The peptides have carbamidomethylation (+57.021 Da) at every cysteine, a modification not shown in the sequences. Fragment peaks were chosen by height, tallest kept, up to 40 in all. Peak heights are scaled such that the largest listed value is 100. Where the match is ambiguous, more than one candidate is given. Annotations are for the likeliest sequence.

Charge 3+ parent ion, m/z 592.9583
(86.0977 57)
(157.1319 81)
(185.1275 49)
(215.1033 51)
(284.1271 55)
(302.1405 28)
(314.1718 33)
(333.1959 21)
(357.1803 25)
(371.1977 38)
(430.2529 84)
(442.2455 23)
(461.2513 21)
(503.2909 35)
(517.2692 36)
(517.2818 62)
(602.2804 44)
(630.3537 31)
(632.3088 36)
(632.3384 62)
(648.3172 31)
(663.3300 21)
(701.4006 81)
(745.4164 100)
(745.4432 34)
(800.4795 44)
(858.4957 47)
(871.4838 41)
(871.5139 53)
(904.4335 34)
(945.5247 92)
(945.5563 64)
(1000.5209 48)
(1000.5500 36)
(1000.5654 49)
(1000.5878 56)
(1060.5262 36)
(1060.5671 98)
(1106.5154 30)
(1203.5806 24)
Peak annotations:
86.0977  imm L/I
157.1319  a2+
185.1275  b2+
314.1718  b3+
602.2804  y10++
648.3172  y5+
904.4335  y7+
First choice: ALEFIPSDQQNEMVR 90%
Modifications: none | Molecular formula: C76H121N21O26S | Calculated monoisotopic mass: 1775.8512 Da | Mass error: +1.0 ppm | Intensity explained: 17% | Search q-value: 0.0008 | Protein match: Pumilio homolog 1 (PUM1, Q14671) | Protein positions: 941-955 | Taxon: Homo sapiens | Precursor neutral mass: 1775.853 Da | Residues the ladder does not order: A1-L2, F4-I5, P6-D8, N11-R15

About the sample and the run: Taxonomy: Homo sapiens. Sample conditions: material: induced pluripotent stem cells; strain: 32R1-P32. Digested with trypsin. The mass spectrometer was TripleTOF 5600.